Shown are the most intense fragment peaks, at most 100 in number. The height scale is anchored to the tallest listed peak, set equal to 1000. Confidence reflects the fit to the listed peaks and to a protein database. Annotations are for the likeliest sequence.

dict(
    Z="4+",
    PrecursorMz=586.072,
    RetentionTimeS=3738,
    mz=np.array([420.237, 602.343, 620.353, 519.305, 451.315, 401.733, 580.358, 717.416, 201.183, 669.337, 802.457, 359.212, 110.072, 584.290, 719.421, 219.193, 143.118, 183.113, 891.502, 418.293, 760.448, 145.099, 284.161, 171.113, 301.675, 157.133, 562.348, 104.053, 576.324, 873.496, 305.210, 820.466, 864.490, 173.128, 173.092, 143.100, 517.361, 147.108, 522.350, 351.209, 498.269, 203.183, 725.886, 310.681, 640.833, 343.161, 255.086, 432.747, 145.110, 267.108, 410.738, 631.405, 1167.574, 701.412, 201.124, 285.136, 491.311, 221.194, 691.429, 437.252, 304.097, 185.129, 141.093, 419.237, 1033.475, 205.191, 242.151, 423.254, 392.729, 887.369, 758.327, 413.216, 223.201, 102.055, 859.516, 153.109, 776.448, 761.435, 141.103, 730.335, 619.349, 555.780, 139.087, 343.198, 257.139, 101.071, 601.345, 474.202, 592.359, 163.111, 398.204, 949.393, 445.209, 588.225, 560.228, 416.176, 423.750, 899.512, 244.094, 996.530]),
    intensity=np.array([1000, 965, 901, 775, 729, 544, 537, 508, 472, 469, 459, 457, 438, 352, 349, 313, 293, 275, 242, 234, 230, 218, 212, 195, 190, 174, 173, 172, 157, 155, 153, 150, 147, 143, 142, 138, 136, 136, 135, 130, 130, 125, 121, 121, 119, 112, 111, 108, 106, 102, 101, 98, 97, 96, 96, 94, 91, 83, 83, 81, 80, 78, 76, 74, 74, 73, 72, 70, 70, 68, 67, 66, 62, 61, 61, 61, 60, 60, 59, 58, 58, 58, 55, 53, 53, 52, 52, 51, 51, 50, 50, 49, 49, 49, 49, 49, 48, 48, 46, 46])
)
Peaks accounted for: b1 (420.237) | b3-H2O (602.343) | b3 (620.353) | b2 (519.305) | y1 (451.315) | y2 (580.358) | y3 (717.416) | y9²⁺ (669.337) | b5-H2O (802.457) | y3²⁺ (359.212) | H immonium (110.072) | y7²⁺ (584.290) | b4 (719.421) | IG-CO internal (143.118) | VT-H2O internal (183.113) | b6 (891.502) | IG internal (171.113) | AI-CO internal (157.133) | y2-H2O (562.348) | M immonium (104.053) | b6-H2O (873.496) | tag ion (305.210) | b5 (820.466) | y4 (864.490) | VT-CO internal (173.128) | TA internal (173.092) | y5²⁺ (498.269) | y10²⁺ (725.886) | y8²⁺ (640.833) | GIGD internal (343.161) | y4²⁺ (432.747) | HE internal (267.108) | y7 (1167.574) | b4-H2O (701.412) | VT internal (201.124) | a2 (491.311) | a4 (691.429) | GDM internal (304.097) | AI internal (185.129) | AIG internal (242.151) | E immonium (102.055) | y6²⁺ (555.780) | TAIG internal (343.198) | a3 (592.359) | MFH internal (416.176)
Top hit: [iTRAQ8plex]-DVTVTAIGIGDMFHEK[iTRAQ8plex] [almost certain]
Modified residues: an iTRAQ 8-plex tag on the N-terminus and an iTRAQ 8-plex tag on K16; Formula: C90[13C]14H169N25[15N]2O31S; Matched intensity: 67%; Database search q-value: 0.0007

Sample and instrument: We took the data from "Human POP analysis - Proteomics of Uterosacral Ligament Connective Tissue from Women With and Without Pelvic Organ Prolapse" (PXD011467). In terms of species, the sample is from Homo sapiens. Recorded for this sample: material: uterosacral ligament connective tissue. Protease: trypsin. Tandem mass spectra were obtained on Q Exactive.